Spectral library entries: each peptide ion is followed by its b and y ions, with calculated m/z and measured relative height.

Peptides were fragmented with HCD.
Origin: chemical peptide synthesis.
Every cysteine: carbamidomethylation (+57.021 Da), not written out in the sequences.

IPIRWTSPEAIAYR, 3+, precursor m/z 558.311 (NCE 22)
#1 175.1190 1% y1+
#2 211.1441 6% b2+
#3 261.6554 3% y4++
#4 297.1739 2% y5++
#5 324.2282 1% b3+
#6 338.1823 5% y2+
#7 384.2318 7% b6++
#8 409.2194 21% y3+
#9 410.2216 92% y7++
#10 427.7478 17% b7++
#11 453.7376 8% y8++
#12 476.2742 2% b8++
#13 522.3035 19% y4+
#14 540.7955 17% b9++
#15 576.3140 18% b10++
#16 593.3406 25% y5+
#17 632.8561 3% b11++
#18 668.3746 2% b12++
#19 675.3517 6% y11++
#20 722.3832 10% y6+
#21 731.8937 27% y12++
#22 767.4563 6% b6+
#23 780.4201 100% y13++
#24 819.4359 27% y7+
#25 854.4883 37% b7+
#26 906.4680 6% y8+
#27 1080.5836 2% b9+
#28 1151.6207 4% b10+

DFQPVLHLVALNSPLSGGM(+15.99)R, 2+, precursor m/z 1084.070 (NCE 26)
#1 175.1190 20% y1+
#2 391.1612 19% b3+
#3 587.2824 16% b5+
#4 609.3190 7% y12++
#5 700.3665 20% b6+
#6 733.3661 12% y7+
#7 734.3904 28% y14++
#8 790.9325 14% y15++
#9 820.3982 13% y8+
#10 837.4254 38% b7+
#11 888.9931 100% y17++
#12 934.4411 24% y9+
#13 950.5094 42% b8+
#14 953.0224 13% y18++
#15 1026.5566 37% y19++
#16 1047.5251 27% y10+
#17 1049.5779 48% b9+
#18 1118.5623 47% y11+
#19 1120.6150 24% b10+
#20 1217.6307 57% y12+
#21 1233.6990 9% b11+
#22 1330.7147 41% y13+
#23 1347.7419 15% b12+
#24 1434.7739 10% b13+
#25 1467.7737 40% y14+
#26 1580.8577 11% y15+
#27 1644.9108 8% b15+

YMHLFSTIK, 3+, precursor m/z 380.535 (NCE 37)
#1 147.1128 100% y1+
#2 216.5886 1% b3++
#3 260.1969 40% y2+
#4 361.2445 19% y3+
#5 423.2476 12% y7++
#6 432.1700 80% b3+
#7 448.2766 31% y4+
#8 545.2541 6% b4+
#9 595.3450 24% y5+
#10 692.3225 1% b5+
#11 708.4291 16% y6+
#12 845.4880 3% y7+